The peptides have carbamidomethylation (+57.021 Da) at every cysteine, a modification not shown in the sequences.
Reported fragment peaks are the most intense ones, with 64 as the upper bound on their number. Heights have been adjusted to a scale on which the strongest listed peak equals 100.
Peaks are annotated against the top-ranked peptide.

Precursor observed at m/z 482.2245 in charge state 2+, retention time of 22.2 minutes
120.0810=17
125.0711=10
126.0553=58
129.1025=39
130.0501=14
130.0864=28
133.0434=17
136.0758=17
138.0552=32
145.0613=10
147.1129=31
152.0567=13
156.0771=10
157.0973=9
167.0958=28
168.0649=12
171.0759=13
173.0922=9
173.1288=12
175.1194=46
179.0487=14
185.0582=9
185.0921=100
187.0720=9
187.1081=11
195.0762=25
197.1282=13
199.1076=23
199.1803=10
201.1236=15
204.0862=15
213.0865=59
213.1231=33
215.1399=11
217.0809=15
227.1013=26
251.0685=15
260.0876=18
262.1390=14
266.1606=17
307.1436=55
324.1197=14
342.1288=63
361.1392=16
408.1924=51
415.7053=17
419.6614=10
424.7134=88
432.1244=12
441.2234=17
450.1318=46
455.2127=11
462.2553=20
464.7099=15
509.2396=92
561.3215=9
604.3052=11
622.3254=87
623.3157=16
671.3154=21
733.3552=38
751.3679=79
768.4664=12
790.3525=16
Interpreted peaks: y1 = 147.1129, y2 = 307.1436, y3 = 408.1924, y4 = 509.2396, y5 = 622.3254, y6 = 751.3679, y7++ = 424.7134, b2 = 213.0865, b3 = 342.1288, b4 = 455.2127, y1-H2O = 129.1025, y1-NH3 = 130.0864, y5-H2O = 604.3052, y6-H2O = 733.3552, y7-H2O++ = 415.7053, b2-H2O = 195.0762, b3-H2O = 324.1197, a2 = 185.0921, int. LT-H2O = 197.1282, int. PE-CO = 199.1076, int. LT = 215.1399, int. PE = 227.1013, imm. C(cam) = 133.0434
Candidate peptides:
#1 DPELTTCK (secure)
Chemical formula: C39H66N10O16S
Monoisotopic mass: 962.4379 Da
Error: -3.6 ppm
Intensity explained: 58%
Bond coverage: 7 of 7
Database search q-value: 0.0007
Protein: p54 protein (p54, O49927)
Residues: 32-39
Organism: Pisum sativum
Observed mass: 962.434 Da
Residues the ladder does not order: none

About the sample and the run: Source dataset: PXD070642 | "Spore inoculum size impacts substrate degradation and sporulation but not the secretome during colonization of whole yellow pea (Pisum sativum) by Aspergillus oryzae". The study's record names Lathyrus oleraceus and Aspergillus oryzae RIB40. Sample details: material: aqueous extract of colonized pea; time: 7 days; medium: whole yellow pea (solid-state fermentation). Digestion of the proteins employed trypsin. Instrument = Orbitrap Exploris 480.